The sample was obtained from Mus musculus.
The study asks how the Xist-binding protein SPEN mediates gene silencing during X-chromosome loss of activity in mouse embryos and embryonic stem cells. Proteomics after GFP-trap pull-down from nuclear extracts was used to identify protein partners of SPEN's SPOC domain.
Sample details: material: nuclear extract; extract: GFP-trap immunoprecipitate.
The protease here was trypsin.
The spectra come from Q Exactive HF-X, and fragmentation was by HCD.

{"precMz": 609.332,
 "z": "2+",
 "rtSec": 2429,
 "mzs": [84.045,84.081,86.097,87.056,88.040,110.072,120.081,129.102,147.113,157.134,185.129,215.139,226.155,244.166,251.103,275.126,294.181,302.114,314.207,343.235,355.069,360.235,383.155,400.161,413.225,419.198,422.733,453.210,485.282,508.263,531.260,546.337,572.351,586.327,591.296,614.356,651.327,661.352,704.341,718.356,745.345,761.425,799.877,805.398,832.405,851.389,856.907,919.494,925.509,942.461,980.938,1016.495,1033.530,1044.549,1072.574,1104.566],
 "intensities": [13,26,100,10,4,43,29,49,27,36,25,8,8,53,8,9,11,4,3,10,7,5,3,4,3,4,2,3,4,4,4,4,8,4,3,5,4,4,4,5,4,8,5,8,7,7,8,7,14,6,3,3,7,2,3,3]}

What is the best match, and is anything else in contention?
LANGTSSMIVPK [99%]

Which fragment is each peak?
147.113  y1
244.166  y2
343.235  y3
761.425  y7
919.494  y9
1033.530  y10
1104.566  y11
185.129  b2
129.102  y1-H2O
226.155  y2-H2O
422.733  y8-H2O++
1016.495  y10-NH3
508.263  y10-H2O++
157.134  a2
419.198  int SSMI
84.081  immonium K-NH3
86.097  immonium L/I
87.056  immonium N

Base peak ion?
The ion at m/z 86.097 is immonium L/I, corresponding to the immonium ion of leucine or isoleucine.

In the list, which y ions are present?
y1, y2, y3, y7, y9, y10 and y11.

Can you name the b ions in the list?
b2.

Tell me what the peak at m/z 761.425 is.
At m/z 761.425 the ion is y7, which denotes the last 7 residues (SSMIVPK), charge 1+.